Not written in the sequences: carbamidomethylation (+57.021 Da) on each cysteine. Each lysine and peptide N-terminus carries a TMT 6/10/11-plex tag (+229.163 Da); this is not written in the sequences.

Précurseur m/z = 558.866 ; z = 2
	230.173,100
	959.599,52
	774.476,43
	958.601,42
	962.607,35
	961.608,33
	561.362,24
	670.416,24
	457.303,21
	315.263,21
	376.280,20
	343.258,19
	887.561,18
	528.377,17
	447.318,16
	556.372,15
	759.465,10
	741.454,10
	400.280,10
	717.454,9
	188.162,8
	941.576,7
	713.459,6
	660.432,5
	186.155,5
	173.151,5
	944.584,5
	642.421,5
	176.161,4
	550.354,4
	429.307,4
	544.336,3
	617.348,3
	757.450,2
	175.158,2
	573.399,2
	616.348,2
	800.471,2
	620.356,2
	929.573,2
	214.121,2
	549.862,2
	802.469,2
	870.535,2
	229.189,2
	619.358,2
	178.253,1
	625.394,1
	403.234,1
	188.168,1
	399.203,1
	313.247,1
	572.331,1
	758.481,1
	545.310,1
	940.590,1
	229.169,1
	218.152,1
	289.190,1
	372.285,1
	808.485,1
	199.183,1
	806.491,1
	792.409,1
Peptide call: LGGVNAK (prob. 0.99)
Modified residues: only the fixed ones
Chemical formula: C44[13C]8H91N11[15N]2O13
Bonds covered: 6 of 6
Protein match: Enolase 2 (eno2, Q24MW5)
Location: 134-140
Order not fixed by the main ion series: none
Fragment annotation:
m/z 214.12: internal GGV
m/z 230.17: cleaved tag
m/z 315.26: a1
m/z 343.26: b1
m/z 372.29: a2
m/z 376.28: y1
m/z 400.28: b2
m/z 429.31: a3
m/z 447.32: y2
m/z 457.30: b3
m/z 528.38: a4
m/z 544.34: y3-17
m/z 549.86: precursor-18^2
m/z 550.35: precursor-17^2
m/z 556.37: b4
m/z 561.36: y3
m/z 642.42: y4-18
m/z 660.43: y4
m/z 670.42: b5
m/z 713.46: a6
m/z 717.45: y5
m/z 741.45: b6
m/z 757.45: y6-17
m/z 774.48: y6

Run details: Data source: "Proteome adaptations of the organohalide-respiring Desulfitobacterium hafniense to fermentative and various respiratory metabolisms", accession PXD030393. The sample analysed here came from Desulfitobacterium hafniense DCB-2. The proteins were cleaved with trypsin. Instrument and fragmentation method: Orbitrap Fusion Lumos, HCD.